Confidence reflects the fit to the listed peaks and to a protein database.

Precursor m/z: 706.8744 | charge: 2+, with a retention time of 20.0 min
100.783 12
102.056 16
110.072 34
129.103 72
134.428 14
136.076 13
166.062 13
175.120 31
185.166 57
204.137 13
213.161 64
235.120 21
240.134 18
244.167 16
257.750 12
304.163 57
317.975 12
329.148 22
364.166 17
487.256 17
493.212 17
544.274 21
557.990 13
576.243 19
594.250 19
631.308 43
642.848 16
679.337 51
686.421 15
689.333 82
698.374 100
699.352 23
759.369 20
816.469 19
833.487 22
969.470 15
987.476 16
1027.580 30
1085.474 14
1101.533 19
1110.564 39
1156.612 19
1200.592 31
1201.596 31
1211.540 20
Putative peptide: LVVDNLQSGPDAGK, 0.99
PTMs: none
Elemental formula: C60H101N17O22
Calculated monoisotopic mass: 1411.7307 Da
Error: +2.5 ppm
Explained intensity: 34%
Bonds covered: 7 of 13
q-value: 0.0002
Precursor neutral mass: 1411.734 Da
Peak labels:
100.783 12 none
102.056 16 none
110.072 34 none
129.103 72 y1-H2O
134.428 14 none
136.076 13 none
166.062 13 none
175.120 31 none
185.166 57 a2
204.137 13 y2
213.161 64 b2
235.120 21 none
240.134 18 none
244.167 16 none
257.750 12 none
304.163 57 none
317.975 12 none
329.148 22 int(VDN)
364.166 17 none
487.256 17 y5
493.212 17 none
544.274 21 y6
557.990 13 none
576.243 19 none
594.250 19 none
631.308 43 y7
642.848 16 none
679.337 51 none
686.421 15 none
689.333 82 none
698.374 100 none
699.352 23 none
759.369 20 y8
816.469 19 none
833.487 22 none
969.470 15 y10-NH3
987.476 16 none
1027.580 30 none
1085.474 14 none
1101.533 19 y11
1110.564 39 none
1156.612 19 none
1200.592 31 y12
1201.596 31 y12 13C
1211.540 20 none

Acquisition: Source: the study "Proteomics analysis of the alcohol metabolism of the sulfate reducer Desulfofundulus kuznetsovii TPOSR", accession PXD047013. Material from Desulfofundulus sp. TPOSR was analysed. The sample: strain: TPOSR (DSM 110707); genome: GCF_011393055.1; material: cells; treatment: lactate (20 mM) as electron donor; time: mid-exponential phase. Protein digestion was performed with trypsin. The mass spectrometer used was Orbitrap Exploris 480, with HCD as the fragmentation method.